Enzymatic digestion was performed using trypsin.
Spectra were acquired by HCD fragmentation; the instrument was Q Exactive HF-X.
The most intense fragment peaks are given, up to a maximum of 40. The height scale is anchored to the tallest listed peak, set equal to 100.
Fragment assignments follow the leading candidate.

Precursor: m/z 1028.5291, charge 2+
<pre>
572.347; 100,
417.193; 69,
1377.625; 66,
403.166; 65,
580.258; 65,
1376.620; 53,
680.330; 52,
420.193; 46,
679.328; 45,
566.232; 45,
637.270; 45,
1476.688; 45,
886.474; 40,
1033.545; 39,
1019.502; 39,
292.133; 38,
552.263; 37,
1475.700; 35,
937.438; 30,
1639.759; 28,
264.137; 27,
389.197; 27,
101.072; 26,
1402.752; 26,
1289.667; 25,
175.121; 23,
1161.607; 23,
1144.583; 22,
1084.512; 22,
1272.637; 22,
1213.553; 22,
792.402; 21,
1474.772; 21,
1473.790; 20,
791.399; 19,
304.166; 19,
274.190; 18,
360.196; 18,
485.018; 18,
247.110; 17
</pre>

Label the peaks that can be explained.
572.35 (y5); 403.17 (b3-NH3); 420.19 (b3); 566.23 (b4-NH3); 637.27 (b5-NH3); 886.47 (y8); 1033.55 (y9); 292.13 (b2); 264.14 (a2); 101.07 (a1); 1402.75 (y12); 1289.67 (y11); 1161.61 (y10); 1144.58 (y10-NH3); 1272.64 (y11-NH3); 1473.79 (y13)

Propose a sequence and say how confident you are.
QYQYALQQFGEQPTNIK
Probability correct: 0.99

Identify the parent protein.
ABC-F family ATP-binding cassette domain-containing protein (KII88_07910, A0AB35G1C3, Leuconostoc gelidum), residues 100 to 116; it is shared, with other genes numbering 2.

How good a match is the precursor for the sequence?
Calculation gives m/z 1028.5104, hence an error of +18.2 ppm.